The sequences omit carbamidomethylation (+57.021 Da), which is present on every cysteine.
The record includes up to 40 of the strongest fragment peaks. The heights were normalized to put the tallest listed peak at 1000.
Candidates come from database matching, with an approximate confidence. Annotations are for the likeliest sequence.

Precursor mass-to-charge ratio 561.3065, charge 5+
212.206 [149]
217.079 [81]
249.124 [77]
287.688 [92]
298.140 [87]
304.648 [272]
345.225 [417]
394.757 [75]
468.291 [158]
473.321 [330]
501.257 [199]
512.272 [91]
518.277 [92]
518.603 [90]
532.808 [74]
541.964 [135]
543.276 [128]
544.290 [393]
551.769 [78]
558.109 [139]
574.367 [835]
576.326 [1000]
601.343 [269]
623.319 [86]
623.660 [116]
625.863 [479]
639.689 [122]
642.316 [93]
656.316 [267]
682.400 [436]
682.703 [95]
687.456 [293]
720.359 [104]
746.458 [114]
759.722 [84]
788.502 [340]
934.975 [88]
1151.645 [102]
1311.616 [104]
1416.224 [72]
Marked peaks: y3 +GLR (345.225), y4 +K (473.321), y5 +T (574.367), y5++ (287.688), y6 +I (687.456), y7 +T (788.502), y7++ (394.757), y8++ +F (468.291), y9++ +E (532.808), y10 +S (1151.645), y10++ (576.326), y11++ +V (625.863), y12++ +L (682.400), y13++ +K (746.458), y15+++ +FY (601.343), y16+++ +D (639.689), y17+++ +E (682.703), b9++ (501.257), b11 +FY (1311.616), b11++ (656.316), b12++ +K (720.359), b13+++ +L (518.277), b16+++ +VSE (623.319), internal FT (249.124)
First choice: GNKKVTEEDFYKLVSEFTITKGLR [99%]
PTMs: none
Formula: C127H204N32O39
Theoretical neutral mass: 2801.4963 Da
Intensity explained: 75%
Protein: Bile salt-activated lipase (CEL, P19835)
Protein positions: 355-378
Organism: Homo sapiens
Residues the ladder does not order: G1-E7, F10-Y11, G22-R24

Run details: Organism of origin: Homo sapiens. Sample conditions: material: breast milk. Protein cleavage by trypsin. Note that fragmentation was by HCD.